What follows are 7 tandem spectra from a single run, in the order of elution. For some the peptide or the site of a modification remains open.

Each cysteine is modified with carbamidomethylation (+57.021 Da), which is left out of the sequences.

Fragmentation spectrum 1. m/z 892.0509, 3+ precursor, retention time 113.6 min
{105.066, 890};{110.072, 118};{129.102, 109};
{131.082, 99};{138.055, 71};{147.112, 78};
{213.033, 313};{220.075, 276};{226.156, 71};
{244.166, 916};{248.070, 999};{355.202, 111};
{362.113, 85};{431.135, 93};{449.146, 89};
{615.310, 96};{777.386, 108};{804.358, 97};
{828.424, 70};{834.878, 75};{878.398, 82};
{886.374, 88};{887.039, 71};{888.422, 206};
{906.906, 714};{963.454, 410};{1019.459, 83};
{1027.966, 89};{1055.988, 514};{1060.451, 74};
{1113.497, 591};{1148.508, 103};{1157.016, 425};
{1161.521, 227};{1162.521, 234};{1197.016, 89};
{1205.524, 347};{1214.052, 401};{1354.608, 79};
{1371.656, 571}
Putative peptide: SCNSN(deam)GQLGSCHPLTGDCINQEPK
Confidence in the match: confident
Interpreted peaks:
immonium H 110.072
y1-H2O 129.102
y1 147.112
a2 220.075
y2-H2O 226.156
y2 244.166
b2 248.070
y3-H2O 355.202
b3 362.113
b4-H2O 431.135
b4 449.146
y5 615.310
y14^2 834.878
y15^2 878.398
parent-NH3^3 886.374
y7 888.422
y16^2 906.906
y17^2 963.454
y19^2 1055.988
y20^2 1113.497
y21-NH3^2 1148.508
y21^2 1157.016
y10 1161.521
y10 iso1 1162.521
y22-NH3^2 1205.524
y12 1371.656

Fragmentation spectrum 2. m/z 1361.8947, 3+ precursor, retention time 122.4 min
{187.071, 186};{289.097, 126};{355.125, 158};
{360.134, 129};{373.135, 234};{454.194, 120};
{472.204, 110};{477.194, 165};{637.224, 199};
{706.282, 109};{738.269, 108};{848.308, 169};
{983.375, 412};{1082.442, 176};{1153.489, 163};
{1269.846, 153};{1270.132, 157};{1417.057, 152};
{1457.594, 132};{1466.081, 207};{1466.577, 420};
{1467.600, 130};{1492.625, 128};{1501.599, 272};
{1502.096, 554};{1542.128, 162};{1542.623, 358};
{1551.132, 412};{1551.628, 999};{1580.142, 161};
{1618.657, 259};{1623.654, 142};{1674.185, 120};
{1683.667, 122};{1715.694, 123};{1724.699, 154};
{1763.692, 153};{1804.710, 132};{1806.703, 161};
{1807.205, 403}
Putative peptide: EGGEVSCEPSSCGPHETCRPSGGSLGCVAVGSTTCQASGD
Confidence in the match: probable
Interpreted peaks:
b2 187.071
int CQ 289.097
b4-H2O 355.125
int CQA 360.134
b4 373.135
b5-H2O 454.194
b5 472.204
y5 477.194
y6 637.224
y7 738.269
b8 848.308
y10 983.375
y11 1082.442
y12 1153.489
b28-NH3^2 1457.594
b28^2 1466.081
b28^2 iso1 1466.577
b29-H2O^2 1492.625
b29^2 1501.599
b29^2 iso1 1502.096
b30-H2O^2 1542.128
b30-NH3^2 1542.623
b30^2 1551.132
b30^2 iso1 1551.628
y32^2 1618.657
y33-H2O^2 1674.185
b34-NH3^2 1715.694
y35^2 1806.703
y35^2 iso1 1807.205

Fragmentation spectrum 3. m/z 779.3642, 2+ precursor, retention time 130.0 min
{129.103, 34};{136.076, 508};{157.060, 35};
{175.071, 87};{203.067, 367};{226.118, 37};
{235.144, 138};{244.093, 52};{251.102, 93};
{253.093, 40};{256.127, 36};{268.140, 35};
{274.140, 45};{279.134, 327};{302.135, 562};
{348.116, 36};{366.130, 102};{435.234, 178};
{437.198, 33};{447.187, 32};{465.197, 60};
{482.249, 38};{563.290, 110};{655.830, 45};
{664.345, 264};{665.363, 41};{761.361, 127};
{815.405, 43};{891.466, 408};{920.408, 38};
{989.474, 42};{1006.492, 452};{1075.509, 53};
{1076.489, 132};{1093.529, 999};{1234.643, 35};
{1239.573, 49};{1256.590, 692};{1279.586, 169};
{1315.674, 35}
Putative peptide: SDVYSDLNTQRPY
Confidence in the match: confident
Interpreted peaks:
immonium Y 136.076
a2 175.071
b2 203.067
int YS 251.102
a3 274.140
y2 279.134
b3 302.135
int YSD-H2O 348.116
int YSD 366.130
y3 435.234
b4-H2O 447.187
b4 465.197
y4 563.290
y5 664.345
y6-NH3 761.361
y7 891.466
y8-NH3 989.474
y8 1006.492
y9-H2O 1075.509
y9 1093.529
y10-NH3 1239.573
y10 1256.590
b11 1279.586

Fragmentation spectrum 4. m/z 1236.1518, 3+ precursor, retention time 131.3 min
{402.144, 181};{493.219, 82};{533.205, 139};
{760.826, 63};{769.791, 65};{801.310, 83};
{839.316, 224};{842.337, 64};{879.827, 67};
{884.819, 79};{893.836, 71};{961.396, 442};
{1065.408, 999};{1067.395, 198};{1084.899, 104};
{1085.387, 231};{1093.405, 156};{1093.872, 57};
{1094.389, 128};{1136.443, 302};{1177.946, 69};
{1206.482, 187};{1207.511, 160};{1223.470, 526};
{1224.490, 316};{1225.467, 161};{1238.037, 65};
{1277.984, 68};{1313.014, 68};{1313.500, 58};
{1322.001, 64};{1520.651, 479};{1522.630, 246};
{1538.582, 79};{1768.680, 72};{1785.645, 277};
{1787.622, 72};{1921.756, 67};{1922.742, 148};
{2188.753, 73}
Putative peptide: (pyro)-QCPAHSHYELCGDSCPGSCPSLSAPEGCESACR
Confidence in the match: probable
Interpreted peaks:
int SCPG 402.144
y4 493.219
y9^2 533.205
y14^2 760.826
b13^2 769.791
b7 801.310
y7 839.316
b15-NH3^2 884.819
y18^2 961.396
y9 1065.408
b19-H2O^2 1084.899
b19-NH3^2 1085.387
b9 1093.405
b19^2 1093.872
y10 1136.443
b10 1206.482
y11 1223.470
b24-NH3^2 1313.014
y14 1520.651
b13 1538.582
b15 1785.645
y18 1921.756

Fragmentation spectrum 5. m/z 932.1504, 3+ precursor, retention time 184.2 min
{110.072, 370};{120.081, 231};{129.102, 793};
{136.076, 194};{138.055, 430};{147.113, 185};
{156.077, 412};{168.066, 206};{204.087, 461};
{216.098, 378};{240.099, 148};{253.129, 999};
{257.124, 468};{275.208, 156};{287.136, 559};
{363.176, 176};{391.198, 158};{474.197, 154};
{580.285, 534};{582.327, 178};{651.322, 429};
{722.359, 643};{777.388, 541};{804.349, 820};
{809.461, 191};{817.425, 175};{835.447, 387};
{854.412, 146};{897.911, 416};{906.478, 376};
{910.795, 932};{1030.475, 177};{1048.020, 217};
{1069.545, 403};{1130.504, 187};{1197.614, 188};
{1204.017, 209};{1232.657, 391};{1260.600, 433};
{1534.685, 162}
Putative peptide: TNALTVQQLTAAQQQQYALAAAQQPH with an M+1 precursor
Confidence in the match: likely
Interpreted peaks:
immonium H 110.072
immonium Y 136.076
y1 156.077
b2 216.098
y2 253.129
int QQ 257.124
b3 287.136
y3-H2O 363.176
y5 580.285
b6-H2O 582.327
y6 651.322
y7 722.359
y8 835.447
y9 906.478
y10 1069.545
y11 1197.614

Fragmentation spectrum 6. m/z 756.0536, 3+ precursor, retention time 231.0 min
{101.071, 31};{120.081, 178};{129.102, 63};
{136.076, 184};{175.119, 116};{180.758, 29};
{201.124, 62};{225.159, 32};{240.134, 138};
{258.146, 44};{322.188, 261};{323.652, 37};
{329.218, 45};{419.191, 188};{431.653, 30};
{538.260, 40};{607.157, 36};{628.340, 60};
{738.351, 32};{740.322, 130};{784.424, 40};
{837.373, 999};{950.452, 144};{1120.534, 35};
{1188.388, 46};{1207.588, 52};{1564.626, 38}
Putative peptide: ASVVAQEVFQSGIIPSDTDFR
Confidence in the match: probable
Interpreted peaks:
immonium Q 101.071
immonium F 120.081
y1 175.119
b3-H2O 240.134
b3 258.146
y2 322.188
y7^2 419.191
y4 538.260
y6 740.322
b8 784.424
y7 837.373
y8 950.452
y11 1207.588

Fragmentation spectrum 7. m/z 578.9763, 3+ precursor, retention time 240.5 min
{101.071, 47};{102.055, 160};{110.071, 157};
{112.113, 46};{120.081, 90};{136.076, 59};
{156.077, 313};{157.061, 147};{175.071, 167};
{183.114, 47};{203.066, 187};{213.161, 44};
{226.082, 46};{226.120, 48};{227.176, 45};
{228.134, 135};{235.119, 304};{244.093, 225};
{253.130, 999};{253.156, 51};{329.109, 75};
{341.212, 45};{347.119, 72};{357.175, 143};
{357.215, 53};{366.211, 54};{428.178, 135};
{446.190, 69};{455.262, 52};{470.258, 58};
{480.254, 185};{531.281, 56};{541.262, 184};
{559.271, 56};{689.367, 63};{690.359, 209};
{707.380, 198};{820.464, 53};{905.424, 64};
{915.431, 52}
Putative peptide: SDGSVLLN(deam)QLQVNLPH
Confidence in the match: likely
Other possibilities: SDGSVLLNQ(deam)LQVNLPH [unlikely]
The fragments leave the site open.
Interpreted peaks under the best match:
immonium Q 101.071
immonium H 110.071
y1 156.077
a2 175.071
b2 203.066
int VL 213.161
int LL 227.176
int QV 228.134
y2-H2O 235.119
int N(deam)Q 244.093
y2 253.130
b4-H2O 329.109
b4 347.119
int LN(deam)Q 357.175
int GSVL 357.215
y3 366.211
b5-H2O 428.178
b5 446.190
int LQVN 455.262
int LLN(deam)Q 470.258
y4 480.254
b6-H2O 541.262
b6 559.271
y6-NH3 690.359
y6 707.380
y7 820.464
b9 915.431

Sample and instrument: The sample originates from Homo sapiens. Recorded for this sample: fraction: 09. Dissociation method: HCD.